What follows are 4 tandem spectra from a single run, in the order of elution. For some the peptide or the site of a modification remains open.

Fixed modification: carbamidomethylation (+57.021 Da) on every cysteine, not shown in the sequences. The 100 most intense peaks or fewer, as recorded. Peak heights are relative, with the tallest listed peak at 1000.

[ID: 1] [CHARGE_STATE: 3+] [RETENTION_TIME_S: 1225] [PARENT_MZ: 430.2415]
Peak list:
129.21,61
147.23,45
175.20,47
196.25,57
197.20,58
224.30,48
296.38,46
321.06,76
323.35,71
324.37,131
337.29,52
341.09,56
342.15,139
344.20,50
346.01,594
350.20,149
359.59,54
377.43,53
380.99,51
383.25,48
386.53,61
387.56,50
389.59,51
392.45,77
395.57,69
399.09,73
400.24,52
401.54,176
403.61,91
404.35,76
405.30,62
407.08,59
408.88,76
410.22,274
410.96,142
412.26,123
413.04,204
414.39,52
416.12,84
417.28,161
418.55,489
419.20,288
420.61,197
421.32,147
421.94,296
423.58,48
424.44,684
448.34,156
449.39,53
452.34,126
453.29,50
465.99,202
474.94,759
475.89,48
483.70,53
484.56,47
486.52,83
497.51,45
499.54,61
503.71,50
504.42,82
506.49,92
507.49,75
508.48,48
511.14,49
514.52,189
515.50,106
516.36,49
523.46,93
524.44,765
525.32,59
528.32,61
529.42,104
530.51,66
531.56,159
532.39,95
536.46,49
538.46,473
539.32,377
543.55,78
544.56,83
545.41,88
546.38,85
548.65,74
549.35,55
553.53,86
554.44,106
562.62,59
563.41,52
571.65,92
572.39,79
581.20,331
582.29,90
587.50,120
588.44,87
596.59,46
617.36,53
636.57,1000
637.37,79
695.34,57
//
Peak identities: 147.23 (y1 +K) | 448.34 (y4 +STL) | 346.01 (y6++ +NK) | 410.22 (y7++ +E) | 474.94 (y8++ +E) | 524.44 (y9++ +V) | 581.20 (y10++ +I) | 421.32 (b7++) | 452.34 (b4-H2O) | 424.44 (parent-H2O+++) | 449.39 (y4 M+1)
Match: QIVEENKSTLK [very likely]
Modified residues: none
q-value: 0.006
Protein: Transmembrane protein 208 (CGI_10017718, K1P948)

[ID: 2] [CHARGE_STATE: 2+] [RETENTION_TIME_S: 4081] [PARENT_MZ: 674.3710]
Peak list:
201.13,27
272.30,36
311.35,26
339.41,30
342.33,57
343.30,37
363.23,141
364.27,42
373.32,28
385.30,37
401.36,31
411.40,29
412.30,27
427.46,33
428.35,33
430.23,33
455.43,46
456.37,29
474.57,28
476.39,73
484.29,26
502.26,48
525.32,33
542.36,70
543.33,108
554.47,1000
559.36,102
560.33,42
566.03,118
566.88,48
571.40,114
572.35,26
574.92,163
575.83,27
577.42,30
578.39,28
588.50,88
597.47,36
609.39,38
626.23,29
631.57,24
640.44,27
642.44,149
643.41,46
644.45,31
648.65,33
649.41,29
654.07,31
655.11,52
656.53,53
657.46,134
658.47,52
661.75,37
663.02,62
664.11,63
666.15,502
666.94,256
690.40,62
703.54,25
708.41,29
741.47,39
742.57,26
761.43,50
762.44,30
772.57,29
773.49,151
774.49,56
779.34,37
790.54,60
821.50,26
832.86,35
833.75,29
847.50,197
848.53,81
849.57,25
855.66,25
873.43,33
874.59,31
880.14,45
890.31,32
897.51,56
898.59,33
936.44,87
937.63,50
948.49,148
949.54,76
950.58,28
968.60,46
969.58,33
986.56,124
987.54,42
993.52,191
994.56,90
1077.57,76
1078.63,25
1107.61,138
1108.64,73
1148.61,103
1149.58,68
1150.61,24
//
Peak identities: none
Match: unidentified

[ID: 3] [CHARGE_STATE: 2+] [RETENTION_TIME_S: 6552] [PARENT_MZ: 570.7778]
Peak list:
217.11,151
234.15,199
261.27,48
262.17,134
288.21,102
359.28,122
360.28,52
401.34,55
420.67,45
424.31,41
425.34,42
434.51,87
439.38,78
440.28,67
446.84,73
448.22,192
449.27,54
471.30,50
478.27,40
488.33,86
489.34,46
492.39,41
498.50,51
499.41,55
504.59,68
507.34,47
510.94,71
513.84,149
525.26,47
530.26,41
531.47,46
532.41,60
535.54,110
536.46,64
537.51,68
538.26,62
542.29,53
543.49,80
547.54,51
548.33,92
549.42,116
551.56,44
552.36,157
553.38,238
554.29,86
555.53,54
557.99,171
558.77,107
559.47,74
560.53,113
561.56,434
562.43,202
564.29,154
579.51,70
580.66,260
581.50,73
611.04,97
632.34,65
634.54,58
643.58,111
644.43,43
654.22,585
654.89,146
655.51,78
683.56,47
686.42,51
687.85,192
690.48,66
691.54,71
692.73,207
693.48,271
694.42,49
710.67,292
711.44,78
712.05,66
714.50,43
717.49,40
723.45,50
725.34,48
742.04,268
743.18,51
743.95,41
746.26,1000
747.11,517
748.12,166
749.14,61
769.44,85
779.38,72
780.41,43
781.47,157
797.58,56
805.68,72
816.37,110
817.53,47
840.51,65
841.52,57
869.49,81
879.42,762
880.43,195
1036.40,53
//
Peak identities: 261.27 (y2 +NK) | 360.28 (y3 +V) | 507.34 (y4 +F) | 564.29 (y5 +G) | 693.48 (y6 +E) | 879.42 (y7 +W) | 513.84 (y8++ +F) | 262.17 (b2 +NF) | 448.22 (b3 +W) | 781.47 (b6 +EGF) | 234.15 (a2) | 561.56 (parent-H2O++) | 449.27 (b3 M+1) | 694.42 (y6 M+1)
Match: NFWEGFVNK [very likely]
Modified residues: none
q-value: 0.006

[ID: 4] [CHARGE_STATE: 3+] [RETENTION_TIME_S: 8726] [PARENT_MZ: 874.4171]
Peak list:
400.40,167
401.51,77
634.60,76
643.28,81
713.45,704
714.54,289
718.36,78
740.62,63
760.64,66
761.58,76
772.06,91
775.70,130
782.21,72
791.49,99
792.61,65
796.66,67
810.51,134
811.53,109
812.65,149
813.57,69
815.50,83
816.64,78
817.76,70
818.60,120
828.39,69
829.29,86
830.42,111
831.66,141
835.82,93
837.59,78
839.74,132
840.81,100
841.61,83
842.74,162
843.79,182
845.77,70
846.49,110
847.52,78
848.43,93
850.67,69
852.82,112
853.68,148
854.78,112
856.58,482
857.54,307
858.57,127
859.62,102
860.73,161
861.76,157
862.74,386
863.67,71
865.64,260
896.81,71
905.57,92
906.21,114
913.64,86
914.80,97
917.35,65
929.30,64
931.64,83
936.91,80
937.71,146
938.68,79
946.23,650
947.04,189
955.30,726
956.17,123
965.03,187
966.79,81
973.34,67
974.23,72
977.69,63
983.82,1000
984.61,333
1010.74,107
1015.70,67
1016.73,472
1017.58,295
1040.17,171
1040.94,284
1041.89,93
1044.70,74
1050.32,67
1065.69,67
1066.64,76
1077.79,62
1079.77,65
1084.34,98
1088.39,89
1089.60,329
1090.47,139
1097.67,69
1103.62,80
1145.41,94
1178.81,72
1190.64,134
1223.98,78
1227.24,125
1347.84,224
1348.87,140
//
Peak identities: none
Match: not identified

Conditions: Sample: Magallana gigas. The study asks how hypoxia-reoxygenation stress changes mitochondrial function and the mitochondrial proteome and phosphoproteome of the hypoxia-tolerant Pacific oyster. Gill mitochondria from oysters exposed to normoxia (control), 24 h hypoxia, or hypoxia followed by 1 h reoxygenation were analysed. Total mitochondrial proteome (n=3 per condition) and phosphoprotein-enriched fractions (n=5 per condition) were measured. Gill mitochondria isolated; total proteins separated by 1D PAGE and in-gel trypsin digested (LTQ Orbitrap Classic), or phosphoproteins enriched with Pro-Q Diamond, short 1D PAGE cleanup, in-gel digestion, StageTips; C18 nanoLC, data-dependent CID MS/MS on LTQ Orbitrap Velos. Sample details: material: gill mitochondria; extract: phosphoprotein-enriched mitochondrial proteins. enzyme=trypsin. The data were collected using CID fragmentation. Low-resolution MS/MS; allow 0.5 m/z on fragment masses.